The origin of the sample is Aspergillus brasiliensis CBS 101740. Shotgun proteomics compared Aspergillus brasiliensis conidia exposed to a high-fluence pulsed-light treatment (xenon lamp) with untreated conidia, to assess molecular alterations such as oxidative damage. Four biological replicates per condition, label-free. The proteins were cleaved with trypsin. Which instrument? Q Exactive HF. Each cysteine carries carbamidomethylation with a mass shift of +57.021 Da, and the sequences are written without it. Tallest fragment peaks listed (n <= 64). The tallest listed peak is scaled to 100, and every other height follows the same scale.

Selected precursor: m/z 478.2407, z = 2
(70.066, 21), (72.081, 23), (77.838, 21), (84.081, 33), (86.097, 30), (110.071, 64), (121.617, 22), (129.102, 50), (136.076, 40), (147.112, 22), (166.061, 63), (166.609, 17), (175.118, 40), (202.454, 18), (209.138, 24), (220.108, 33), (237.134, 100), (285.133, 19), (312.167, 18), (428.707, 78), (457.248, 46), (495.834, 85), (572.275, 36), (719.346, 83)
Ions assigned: 175.12 y1 +R, 457.25 y4 +QPG, 572.28 y5 +D, 719.35 y6 +F, 428.71 y7++ +H, 237.13 b2 +VH, 312.17 y3-NH3, 209.14 a2, 285.13 HF internal, 70.07 imm(P), 72.08 imm(V), 110.07 imm(H)
Best match: VHFDQPGR
Est. probability: 0.99
Competing matches: -
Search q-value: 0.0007
Protein: 60S ribosomal protein L13 (ASPBRDRAFT_49821, A0A1L9UYP9)
Neutral mass: 954.467 Da
Order taken from the database: Q5-G7